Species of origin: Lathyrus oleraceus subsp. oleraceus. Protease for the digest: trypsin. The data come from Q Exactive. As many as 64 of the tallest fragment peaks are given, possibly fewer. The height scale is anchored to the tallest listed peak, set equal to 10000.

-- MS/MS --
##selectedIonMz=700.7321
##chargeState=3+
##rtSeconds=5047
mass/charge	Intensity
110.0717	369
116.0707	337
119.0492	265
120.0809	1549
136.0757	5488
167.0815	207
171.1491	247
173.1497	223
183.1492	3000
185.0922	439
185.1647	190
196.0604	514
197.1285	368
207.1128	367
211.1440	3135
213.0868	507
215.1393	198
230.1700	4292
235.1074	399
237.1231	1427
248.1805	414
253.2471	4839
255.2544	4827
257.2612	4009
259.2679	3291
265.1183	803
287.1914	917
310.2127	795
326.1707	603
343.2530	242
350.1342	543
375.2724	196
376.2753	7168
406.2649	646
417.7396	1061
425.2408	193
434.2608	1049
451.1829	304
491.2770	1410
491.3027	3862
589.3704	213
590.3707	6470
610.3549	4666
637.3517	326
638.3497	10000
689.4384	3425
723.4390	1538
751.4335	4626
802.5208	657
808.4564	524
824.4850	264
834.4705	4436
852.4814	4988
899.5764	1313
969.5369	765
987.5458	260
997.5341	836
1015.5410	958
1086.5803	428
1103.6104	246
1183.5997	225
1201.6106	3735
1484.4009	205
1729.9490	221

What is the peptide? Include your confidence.
[+229.1629]-GFGFITYADPLVVDK[+229.1629]
Confidence: confident, 99%

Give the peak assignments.
376.2753 = y1, 491.3027 = y2, 590.3707 = y3, 689.4384 = y4, 802.5208 = y5, 899.5764 = y6, 287.1914 = b1, 434.2608 = b2, 491.2770 = b3, 638.3497 = b4, 751.4335 = b5, 852.4814 = b6, 1015.5410 = b7, 1086.5803 = b8, 1201.6106 = b9, 834.4705 = b6-18, 997.5341 = b7-18, 1183.5997 = b9-18, 406.2649 = a2, 610.3549 = a4, 723.4390 = a5, 824.4850 = a6, 987.5458 = a7, 183.1492 = PL-28 internal, 185.0922 = DP-28 internal, 197.1285 = IT-18 internal, 207.1128 = YA-28 internal, 211.1440 = PL internal, 213.0868 = DP internal, 215.1393 = IT internal, 235.1074 = YA internal, 237.1231 = TY-28 internal, 265.1183 = TY internal, 310.2127 = PLV internal, 326.1707 = DPL internal, 350.1342 = YAD internal, 425.2408 = DPLV internal, 451.1829 = TYAD internal, 120.0809 = imm. F, 136.0757 = imm. Y, 230.1700 = cleaved tag